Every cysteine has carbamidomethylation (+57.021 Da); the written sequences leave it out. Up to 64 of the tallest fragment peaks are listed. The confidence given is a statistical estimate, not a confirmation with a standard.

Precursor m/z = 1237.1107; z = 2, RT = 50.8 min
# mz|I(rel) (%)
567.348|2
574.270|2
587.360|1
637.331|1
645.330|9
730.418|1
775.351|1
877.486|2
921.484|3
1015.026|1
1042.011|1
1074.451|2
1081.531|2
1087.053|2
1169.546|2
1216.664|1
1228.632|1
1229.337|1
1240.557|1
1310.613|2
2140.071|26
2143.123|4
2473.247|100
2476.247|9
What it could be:
- TISIIGSGFSSLAASCYLAQQGNK	60%
Measured neutral mass: 2472.207 Da
Annotation: b6-H2O at 567.348, y6 at 645.330, y8 at 921.484, y9 at 1081.531, b13-H2O at 1216.664, parent-NH3 2+ at 1228.632, y12 at 1310.613, parent at 2473.247

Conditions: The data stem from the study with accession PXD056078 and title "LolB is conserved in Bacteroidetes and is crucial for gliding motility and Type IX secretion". The biological source of the sample is Flavobacterium johnsoniae. Digestion protease: trypsin. Run on timsTOF Pro.